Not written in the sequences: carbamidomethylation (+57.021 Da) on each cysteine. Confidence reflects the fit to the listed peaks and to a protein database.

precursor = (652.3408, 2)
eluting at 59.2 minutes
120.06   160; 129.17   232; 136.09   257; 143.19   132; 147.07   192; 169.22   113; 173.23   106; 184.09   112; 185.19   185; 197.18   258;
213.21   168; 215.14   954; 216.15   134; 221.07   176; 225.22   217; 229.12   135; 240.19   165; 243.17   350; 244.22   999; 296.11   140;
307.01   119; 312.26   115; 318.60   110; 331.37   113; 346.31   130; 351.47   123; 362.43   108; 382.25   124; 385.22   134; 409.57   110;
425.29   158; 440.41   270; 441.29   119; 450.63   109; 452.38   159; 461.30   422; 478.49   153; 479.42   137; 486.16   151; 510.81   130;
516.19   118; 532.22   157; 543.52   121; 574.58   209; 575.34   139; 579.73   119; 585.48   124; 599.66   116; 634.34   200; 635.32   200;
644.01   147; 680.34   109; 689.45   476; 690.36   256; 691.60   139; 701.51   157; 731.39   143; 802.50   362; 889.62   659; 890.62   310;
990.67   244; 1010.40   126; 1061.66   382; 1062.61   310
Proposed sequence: ELATSLDIDQAK
Probability correct: 0.99
Elemental formula: C55H94N14O22
Monoisotopic mass: 1302.6667 Da
Share of listed intensity explained: 43%
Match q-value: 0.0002
Species: Deinococcus radiodurans
Neutral mass: 1302.667 Da
Ion assignments: {"147.07": "y1", "346.31": "y3", "461.30": "y4", "574.58": "y5", "689.45": "y6", "802.50": "y7", "889.62": "y8", "990.67": "y9", "1061.66": "y10", "243.17": "b2", "129.17": "y1-H2O", "225.22": "b2-H2O", "296.11": "b3-H2O", "215.14": "a2", "690.36": "y6 isotope", "890.62": "y8 isotope", "1062.61": "y10 isotope"}

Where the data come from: The enzyme used for digestion was trypsin. The experiment used HCD for fragmentation. MS2 resolution: low (0.5 m/z tolerance).